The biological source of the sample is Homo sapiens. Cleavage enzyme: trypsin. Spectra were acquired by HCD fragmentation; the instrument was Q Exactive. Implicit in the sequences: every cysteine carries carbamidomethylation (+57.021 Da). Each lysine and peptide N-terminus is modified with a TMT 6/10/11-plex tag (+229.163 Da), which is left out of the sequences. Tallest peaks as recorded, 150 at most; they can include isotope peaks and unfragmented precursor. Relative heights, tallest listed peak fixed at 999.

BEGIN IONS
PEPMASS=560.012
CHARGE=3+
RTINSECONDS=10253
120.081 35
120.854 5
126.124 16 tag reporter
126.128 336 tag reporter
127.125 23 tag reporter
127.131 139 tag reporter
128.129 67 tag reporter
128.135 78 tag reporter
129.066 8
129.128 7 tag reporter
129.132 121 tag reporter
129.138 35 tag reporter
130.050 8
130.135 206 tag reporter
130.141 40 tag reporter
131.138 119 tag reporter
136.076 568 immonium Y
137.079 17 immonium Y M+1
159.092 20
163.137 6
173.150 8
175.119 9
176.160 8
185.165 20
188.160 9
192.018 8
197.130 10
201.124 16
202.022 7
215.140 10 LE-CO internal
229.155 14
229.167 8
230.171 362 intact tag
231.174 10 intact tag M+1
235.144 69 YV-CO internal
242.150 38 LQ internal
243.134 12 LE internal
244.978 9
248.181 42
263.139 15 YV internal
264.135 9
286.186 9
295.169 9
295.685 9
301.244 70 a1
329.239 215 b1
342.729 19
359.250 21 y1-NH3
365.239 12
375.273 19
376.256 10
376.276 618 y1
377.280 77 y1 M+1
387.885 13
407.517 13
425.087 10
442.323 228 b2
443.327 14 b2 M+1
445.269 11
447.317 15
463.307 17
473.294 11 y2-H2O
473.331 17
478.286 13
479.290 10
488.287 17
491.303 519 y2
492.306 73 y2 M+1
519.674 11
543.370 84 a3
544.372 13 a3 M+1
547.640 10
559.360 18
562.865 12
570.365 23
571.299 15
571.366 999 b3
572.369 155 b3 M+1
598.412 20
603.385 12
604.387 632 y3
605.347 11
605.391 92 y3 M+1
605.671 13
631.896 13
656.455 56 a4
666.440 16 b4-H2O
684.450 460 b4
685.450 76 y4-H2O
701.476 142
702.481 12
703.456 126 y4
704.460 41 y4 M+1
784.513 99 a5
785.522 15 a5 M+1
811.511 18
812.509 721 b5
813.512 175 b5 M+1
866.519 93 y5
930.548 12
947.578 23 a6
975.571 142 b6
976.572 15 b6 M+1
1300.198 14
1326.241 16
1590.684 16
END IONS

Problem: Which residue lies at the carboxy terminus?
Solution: K (lysine).

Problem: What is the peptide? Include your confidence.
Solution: VLELQYVLDK - very strong, 99%

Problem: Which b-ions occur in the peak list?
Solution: b1, b2, b3, b4, b5 and b6.

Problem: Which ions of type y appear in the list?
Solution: y1, y2, y3, y4 and y5.

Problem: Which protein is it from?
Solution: Caprin-1 (CAPRIN1, Q14444), residues 149 to 158.

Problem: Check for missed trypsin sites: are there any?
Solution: Missed sites: 0.